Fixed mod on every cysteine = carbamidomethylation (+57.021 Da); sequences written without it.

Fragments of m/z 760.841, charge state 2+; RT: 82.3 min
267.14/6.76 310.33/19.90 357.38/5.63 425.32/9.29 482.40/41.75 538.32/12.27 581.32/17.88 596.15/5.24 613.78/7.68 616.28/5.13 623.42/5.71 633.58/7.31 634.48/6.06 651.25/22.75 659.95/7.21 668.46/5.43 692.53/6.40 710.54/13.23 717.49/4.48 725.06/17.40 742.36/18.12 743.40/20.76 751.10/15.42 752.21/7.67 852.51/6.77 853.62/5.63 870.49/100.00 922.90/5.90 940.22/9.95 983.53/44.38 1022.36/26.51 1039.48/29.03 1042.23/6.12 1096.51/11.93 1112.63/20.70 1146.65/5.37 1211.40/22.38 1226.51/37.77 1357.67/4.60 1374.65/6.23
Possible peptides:
  FFNEICEVGDYK: near certain
Modifications: only the fixed ones
Chemical formula: C69H97N15O22S
Calculated monoisotopic mass: 1519.6653 Da
Intensity explained: 78%
Bond coverage: 10 of 11
Organism: Saccharomyces cerevisiae
Measured neutral mass: 1519.667 Da
Stretches of unproven order: none
Fragment matches:
267.14: a2
310.33: y2
425.32: y3
482.40: y4
538.32: b4
581.32: y5
613.78: y10^2
623.42: a5
633.58: b5-18
651.25: b5
692.53: y6-18
710.54: y6
852.51: y7-18
870.49: y7
940.22: b7
983.53: y8
1022.36: b8-17
1039.48: b8
1096.51: b9
1112.63: y9
1211.40: b10
1226.51: y10
1357.67: b11-17
1374.65: b11

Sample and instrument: This one is from Saccharomyces cerevisiae. Recorded for this sample: run type: fraction series; material: mother cells; time: one synchronized cell cycle from virgin G1 cells; fraction: 3. The digestion used trypsin. The experiment used LTQ Orbitrap as its mass spectrometer. Expect fragment mass errors of up to 0.5 m/z.